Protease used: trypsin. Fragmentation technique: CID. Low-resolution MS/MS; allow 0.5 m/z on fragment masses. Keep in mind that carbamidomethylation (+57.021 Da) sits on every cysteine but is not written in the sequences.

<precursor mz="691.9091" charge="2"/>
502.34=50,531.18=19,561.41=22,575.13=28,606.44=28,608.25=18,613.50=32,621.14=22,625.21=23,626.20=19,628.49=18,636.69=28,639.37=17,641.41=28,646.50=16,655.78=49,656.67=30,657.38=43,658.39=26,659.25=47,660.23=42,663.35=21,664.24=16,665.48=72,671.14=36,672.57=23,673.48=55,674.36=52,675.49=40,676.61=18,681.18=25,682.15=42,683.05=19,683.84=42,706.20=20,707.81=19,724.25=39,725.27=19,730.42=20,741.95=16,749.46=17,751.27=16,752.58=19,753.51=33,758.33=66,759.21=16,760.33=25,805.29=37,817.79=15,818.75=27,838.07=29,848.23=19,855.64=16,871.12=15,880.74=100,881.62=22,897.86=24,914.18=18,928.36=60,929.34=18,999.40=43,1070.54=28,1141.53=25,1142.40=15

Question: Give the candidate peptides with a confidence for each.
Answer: LQAAAGIVQTALAR
Conf.: 0.99

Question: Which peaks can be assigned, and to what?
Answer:
| m/z | ion |
|---|---|
| 531.18 | y5 |
| 608.25 | b7-NH3 |
| 625.21 | b7 |
| 659.25 | y6 |
| 706.20 | b8-H2O |
| 724.25 | b8 |
| 725.27 | b8 isotope |
| 758.33 | y7 |
| 759.21 | y7 isotope |
| 928.36 | y9 |
| 929.34 | y9 isotope |
| 999.40 | y10 |
| 1070.54 | y11 |
| 1141.53 | y12 |
| 1142.40 | y12 isotope |

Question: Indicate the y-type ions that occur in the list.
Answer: y5, y6, y7, y9, y10, y11 and y12.

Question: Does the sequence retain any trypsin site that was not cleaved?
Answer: No, none.

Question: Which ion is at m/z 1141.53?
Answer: m/z 1141.53 is y12: the last 12 residues (AAAGIVQTALAR), charge 1+.